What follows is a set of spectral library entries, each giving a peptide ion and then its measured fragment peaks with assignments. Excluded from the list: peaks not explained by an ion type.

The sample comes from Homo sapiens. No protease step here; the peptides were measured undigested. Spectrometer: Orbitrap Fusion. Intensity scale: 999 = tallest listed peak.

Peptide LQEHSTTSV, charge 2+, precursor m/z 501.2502
86.096 79 immonium L/I
110.071 36 immonium H
118.086 52 y1
187.107 11 y2-H2O
205.118 81 y2
242.150 18 b2
433.703 18 b8-H2O++
508.252 13 b4
595.284 13 b5
678.320 14 b6-H2O
696.330 18 b6
760.351 31 y7
779.368 27 b7-H2O
797.377 65 b7
866.401 33 b8-H2O
884.409 85 b8
1001.490 999 prec
Conf.: near certain, 99%

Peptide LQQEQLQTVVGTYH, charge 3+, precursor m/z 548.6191
110.071 158 immonium H
136.076 81 immonium Y
156.077 536 y1
173.129 83 internal TV-CO
201.124 55 internal TV
212.103 69 internal QT-H2O
214.155 31 a2
225.124 69 b2-NH3
230.114 30 internal QT
240.098 97 internal QE-H2O
242.150 253 b2
257.125 32 internal QQ
258.109 108 internal QE
301.130 62 y2-H2O
319.141 180 y2
353.182 45 b3-NH3
368.157 55 internal QQE-H2O
370.209 92 b3
386.168 120 internal QQE
420.189 67 y3
459.200 65 y4-H2O
477.210 552 y4
481.241 33 b4-H2O
482.227 60 b4-NH3
499.252 126 b4
558.268 57 y5-H2O
576.279 999 y5
609.299 39 b5-H2O
610.286 90 b5-NH3
627.310 374 b5
675.346 274 y6
723.372 50 b6-NH3
740.394 281 b6
776.394 493 y7
868.449 171 b7
886.438 78 y8-H2O
887.434 99 y8-NH3
904.452 53 y8
951.488 338 b8-H2O
969.500 363 b8
1050.563 525 b9-H2O
1068.566 202 b9
1384.682 75 y12-H2O
1385.685 78 y12-H2O isotope
Conf.: near certain, 99%